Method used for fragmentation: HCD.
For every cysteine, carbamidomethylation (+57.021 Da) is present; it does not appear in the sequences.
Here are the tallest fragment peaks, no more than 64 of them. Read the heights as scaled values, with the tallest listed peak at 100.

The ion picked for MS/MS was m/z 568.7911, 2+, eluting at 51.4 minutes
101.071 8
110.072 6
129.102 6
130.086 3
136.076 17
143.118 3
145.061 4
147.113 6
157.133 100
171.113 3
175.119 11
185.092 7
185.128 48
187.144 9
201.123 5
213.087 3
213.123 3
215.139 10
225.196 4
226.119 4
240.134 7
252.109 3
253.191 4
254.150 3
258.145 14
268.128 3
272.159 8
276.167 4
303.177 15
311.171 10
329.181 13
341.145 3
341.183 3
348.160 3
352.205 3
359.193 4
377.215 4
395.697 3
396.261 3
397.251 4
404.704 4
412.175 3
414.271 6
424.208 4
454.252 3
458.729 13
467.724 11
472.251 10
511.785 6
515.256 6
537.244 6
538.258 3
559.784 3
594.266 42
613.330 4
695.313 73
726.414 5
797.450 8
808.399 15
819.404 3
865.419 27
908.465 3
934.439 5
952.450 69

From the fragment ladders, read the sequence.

The precursor at m/z 568.7911, charge 2+, has a neutral mass of 1135.568 Da.

In the y series, reading runs from the C-terminus and begins at water plus a proton (19.018):
y1 175.119: +156.101 = R
y2 276.167: +101.048 = T
y3 377.215: +101.048 = T
y4 537.244: +160.029 = C(+57.02)
y5 594.266: +57.022 = G
y6 695.313: +101.047 = T
y7 808.399: +113.086 = L/I
y8 865.419: +57.020 = G
y9 952.450: +87.031 = S
Last y ion to whole peptide (MH+): 184.12 = a gap, perhaps A + L/I

The b ladder begins at 1.007 (a proton) and is read from the N-terminus:
b2 185.128: +184.121 = a gap, perhaps A + L/I
b3 272.159: +87.031 = S
b4 329.181: +57.022 = G

These singly charged ions give only part of the sequence: (184.121 Da)SGLTGCTTR. L is written for L/I.

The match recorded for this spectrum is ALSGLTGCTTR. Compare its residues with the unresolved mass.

AL weighs 184.121, for the gap of 184.121.
Calculated mass 1135.566 Da; observed 1135.568 Da.

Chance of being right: 0.99
Fragment ions:
y1 175.119
y2 276.167
y3 377.215
y4 537.244
y5 594.266
y6 695.313
y6^2+ 348.160
y7 808.399
y7^2+ 404.704
y8 865.419
y9 952.450
b2 185.128
b3 272.159
b4 329.181
y7-18^2+ 395.697
y8-18^2+ 424.208
y9-18 934.439
y9-18^2+ 467.724
b3-18 254.150
b4-18 311.171
a2 157.133
precursor-18^2+ 559.784
internal GL-28 143.118
internal SG 145.061
internal GL 171.113
internal LT-28 187.144
internal LS 201.123
internal LT 215.139
internal LSG-18 240.134
internal LSG 258.145
internal SGLT 359.193